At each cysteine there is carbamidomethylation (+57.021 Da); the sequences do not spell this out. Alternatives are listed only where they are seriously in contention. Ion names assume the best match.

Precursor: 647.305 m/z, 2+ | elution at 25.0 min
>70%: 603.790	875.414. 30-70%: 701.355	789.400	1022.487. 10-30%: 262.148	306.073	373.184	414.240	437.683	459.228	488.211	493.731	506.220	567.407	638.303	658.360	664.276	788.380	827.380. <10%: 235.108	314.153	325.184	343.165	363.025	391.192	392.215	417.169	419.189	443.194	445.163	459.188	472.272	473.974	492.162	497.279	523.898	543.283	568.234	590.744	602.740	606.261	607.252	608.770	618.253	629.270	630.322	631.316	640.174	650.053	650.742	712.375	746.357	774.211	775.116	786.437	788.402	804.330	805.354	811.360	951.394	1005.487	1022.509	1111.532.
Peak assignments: 414.240 y4 | 543.283 y5 | 630.322 y6 | 701.355 y7 | 788.380 y8 | 875.414 y9 | 1022.487 y10 | 603.790 y12++ | 419.189 b4 | 506.220 b5 | 664.276 b7 | 951.394 b10 | 488.211 b5-H2O | 391.192 a4 | 638.303 precursor-H2O++
Proposed sequence: SPSFSSASEAAPR [confident, 99%]
Molecular formula: C54H84N16O21
Intensity explained: 48%
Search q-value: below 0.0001
Protein match: Trafficking protein particle complex subunit 12 (TRAPPC12, A6QLC8)
Taxon: Bos taurus
Stretches of unproven order: P2-S3, A11-R13

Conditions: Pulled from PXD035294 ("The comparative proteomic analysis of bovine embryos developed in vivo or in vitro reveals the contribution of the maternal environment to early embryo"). Material from Bos taurus was analysed. The protein sample was treated with trypsin for digestion. The mass spectrometer was timsTOF.